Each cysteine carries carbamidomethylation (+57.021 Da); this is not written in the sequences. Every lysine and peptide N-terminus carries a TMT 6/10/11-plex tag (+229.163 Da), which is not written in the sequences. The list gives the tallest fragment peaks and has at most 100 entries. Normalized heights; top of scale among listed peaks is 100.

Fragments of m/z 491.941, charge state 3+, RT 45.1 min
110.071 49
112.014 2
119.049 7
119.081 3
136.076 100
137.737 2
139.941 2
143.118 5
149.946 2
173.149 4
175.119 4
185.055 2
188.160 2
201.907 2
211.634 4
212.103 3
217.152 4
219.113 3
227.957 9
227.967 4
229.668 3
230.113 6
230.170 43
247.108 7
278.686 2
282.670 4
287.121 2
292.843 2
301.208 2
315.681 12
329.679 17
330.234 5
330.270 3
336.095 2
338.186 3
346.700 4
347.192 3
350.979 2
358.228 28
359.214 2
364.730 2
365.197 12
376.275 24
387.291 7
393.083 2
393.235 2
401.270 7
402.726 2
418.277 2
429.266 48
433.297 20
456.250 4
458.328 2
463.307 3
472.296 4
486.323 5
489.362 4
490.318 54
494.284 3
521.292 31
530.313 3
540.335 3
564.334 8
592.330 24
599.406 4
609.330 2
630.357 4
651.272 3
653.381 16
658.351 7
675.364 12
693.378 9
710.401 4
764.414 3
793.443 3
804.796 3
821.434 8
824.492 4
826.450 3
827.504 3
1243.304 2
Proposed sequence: QAYTQYGGK
Conf.: very high
Elemental formula: C61[13C]8H106N14[15N]2O19 | Calculated monoisotopic mass: 1472.8029 Da | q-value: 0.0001 | Order taken from the database: none
Ion assignments: y(1) 376.275, y(2) 433.297, y(2)^2 217.152, y(3) 490.318, y(4) 653.381, b(1) 358.228, b(2) 429.266, b(3) 592.330, b(4) 693.378, b(5) 821.434, y(5)-NH3 764.414, b(4)-H2O 675.364, a(1) 330.234, a(2) 401.270, a(3) 564.334, a(5) 793.443, int. TQ-H2O 212.103, int. TQ 230.113, Y immonium 136.076, whole tag 230.170

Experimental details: Species: Drosophila melanogaster. Experimental condition: material: embryos; time: 18-24 h after egg laying; extract: anti-HA immunoprecipitation; mixed conditions: BRWD3-HA IP and Oregon-R control IP, 3 replicates each. Proteolytic enzyme: trypsin. Measured on Orbitrap Fusion (HCD).